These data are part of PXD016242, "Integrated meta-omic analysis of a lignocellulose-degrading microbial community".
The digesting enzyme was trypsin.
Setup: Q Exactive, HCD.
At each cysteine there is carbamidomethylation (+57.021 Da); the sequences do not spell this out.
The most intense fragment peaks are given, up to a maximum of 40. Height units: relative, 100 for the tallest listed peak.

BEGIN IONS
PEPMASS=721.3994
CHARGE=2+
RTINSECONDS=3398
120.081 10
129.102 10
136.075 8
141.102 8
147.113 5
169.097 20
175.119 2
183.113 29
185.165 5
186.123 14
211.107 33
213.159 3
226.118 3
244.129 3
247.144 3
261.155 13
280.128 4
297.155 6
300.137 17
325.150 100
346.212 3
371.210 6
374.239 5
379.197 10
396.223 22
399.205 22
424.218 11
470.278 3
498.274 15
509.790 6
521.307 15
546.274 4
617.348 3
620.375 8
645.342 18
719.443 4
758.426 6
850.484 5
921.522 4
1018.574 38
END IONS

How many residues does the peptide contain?
13 residues in total.

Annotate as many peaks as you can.
- F immonium, 120.081
- y(1)-H2O, 129.102
- int PA-CO, 141.102
- y(1), 147.113
- int PA, 169.097
- a(2), 183.113
- b(2), 211.107
- y(2)-NH3, 244.129
- int VF, 247.144
- y(2), 261.155
- a(3), 297.155
- int PAM, 300.137
- b(3), 325.150
- int VVF, 346.212
- y(3), 374.239
- a(4), 396.223
- int VPAM, 399.205
- b(4), 424.218
- int PAMVV, 498.274
- y(9)++, 509.790
- y(4), 521.307
- y(5), 620.375
- int PAMVVF, 645.342
- y(6), 719.443
- y(7), 850.484
- y(8), 921.522
- y(9), 1018.574

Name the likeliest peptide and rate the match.
  (-17.03)-QVNVPAMVVFINK, probability 0.99

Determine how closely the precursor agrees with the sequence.
+3.0 ppm, based on a calculated m/z of 721.3972.

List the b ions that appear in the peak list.
b2, b3 and b4.

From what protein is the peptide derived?
Elongation factor Tu (tuf, B5Y989, Coprothermobacter proteolyticus), residues 125 to 137.

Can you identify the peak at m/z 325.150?
The peak at m/z 325.150 comes from b(3), that is, the first 3 residues (QVN), charge 1+.